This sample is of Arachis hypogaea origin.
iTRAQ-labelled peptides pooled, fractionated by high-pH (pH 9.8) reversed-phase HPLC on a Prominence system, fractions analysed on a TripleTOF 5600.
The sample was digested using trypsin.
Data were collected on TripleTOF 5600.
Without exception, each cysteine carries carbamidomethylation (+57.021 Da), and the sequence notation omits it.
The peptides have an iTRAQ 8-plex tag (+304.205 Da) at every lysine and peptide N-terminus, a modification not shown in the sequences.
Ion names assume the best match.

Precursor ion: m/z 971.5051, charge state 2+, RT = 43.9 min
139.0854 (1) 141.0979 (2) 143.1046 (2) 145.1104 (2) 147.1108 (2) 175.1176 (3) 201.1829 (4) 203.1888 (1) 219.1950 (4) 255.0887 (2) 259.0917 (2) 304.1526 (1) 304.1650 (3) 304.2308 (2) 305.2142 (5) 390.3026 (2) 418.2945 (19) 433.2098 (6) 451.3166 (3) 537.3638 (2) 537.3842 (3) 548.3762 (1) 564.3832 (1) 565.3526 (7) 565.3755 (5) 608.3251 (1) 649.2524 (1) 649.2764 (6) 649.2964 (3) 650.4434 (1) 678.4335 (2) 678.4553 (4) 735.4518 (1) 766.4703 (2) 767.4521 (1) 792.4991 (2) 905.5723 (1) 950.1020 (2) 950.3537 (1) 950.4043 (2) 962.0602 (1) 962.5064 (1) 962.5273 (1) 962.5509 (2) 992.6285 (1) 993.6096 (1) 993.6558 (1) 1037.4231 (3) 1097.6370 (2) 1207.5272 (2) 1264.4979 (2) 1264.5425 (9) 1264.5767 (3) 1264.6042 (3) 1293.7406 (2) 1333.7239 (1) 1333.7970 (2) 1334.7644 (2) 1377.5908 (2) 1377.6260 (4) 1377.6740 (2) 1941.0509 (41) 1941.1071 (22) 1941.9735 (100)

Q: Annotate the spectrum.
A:
- 175.1176: y1
- 304.1650: y2
- 433.2098: y3
- 649.2764: y5
- 1037.4231: y8
- 1207.5272: y10
- 1264.5425: y11
- 1377.6260: y12
- 418.2945: b1
- 565.3755: b2
- 678.4553: b3
- 792.4991: b5
- 905.5723: b6
- 390.3026: a1
- 537.3638: a2
- 650.4434: a3
- 962.5064: prec-H2O²⁺
- 305.2142: whole tag

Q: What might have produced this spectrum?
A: LFIGGISWDTDEER
How sure: almost certain, 99%

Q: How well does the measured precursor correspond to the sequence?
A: Compared with the calculated m/z (971.4966), the error amounts to +8.7 ppm.

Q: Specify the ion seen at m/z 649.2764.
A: The annotation at m/z 649.2764 is y5, which stands for the last 5 residues (TDEER), charge 1+.